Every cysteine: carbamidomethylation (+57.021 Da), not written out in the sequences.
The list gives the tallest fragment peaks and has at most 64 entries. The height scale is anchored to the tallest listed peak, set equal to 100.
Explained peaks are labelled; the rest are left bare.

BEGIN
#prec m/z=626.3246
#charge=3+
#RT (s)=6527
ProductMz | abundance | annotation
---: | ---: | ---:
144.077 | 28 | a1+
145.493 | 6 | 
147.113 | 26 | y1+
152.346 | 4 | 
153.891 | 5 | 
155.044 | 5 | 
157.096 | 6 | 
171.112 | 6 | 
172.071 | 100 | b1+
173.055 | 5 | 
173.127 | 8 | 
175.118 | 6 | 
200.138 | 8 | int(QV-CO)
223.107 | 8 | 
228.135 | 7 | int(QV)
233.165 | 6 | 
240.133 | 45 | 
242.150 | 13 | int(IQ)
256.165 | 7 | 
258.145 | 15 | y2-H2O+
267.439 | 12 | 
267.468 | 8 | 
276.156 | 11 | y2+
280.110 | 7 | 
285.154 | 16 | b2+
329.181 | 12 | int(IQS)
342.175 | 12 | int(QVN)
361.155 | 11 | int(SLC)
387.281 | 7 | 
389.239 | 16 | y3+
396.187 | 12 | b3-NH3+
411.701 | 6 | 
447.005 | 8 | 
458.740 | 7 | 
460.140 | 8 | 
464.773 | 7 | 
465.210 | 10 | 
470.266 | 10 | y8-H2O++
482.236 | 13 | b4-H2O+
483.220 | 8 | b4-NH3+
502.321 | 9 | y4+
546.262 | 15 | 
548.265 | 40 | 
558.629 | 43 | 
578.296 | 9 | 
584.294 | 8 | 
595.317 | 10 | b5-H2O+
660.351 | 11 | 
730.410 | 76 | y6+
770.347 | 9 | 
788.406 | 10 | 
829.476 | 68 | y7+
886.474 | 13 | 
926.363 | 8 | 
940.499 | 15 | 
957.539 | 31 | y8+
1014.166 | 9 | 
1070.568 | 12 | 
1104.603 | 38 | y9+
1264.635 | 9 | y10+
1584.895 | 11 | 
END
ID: [Carbamyl]-QIQSLCFQVNNLLEK
Assignment confidence: 99%
Mods: carbamylation on the N-terminus | Share of listed intensity explained: 58% | Bonds covered: 11 of 14 | From protein: COP9 signalosome complex subunit 4 (COPS4, Q9BT78) | Position in protein: 373-387 | Species: Homo sapiens | Precursor neutral mass: 1875.952 Da

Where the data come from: Organism(s): Homo sapiens. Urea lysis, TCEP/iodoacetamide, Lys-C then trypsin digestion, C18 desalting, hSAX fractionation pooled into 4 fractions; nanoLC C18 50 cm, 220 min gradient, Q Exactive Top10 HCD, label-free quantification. Recorded for this sample: strain: NB4; material: cells; medium: RPMI-1640; method: label-free nanoLC-MS/MS, Q Exactive, Top10 HCD. Proteolytic enzyme: trypsin. Fragmented by HCD.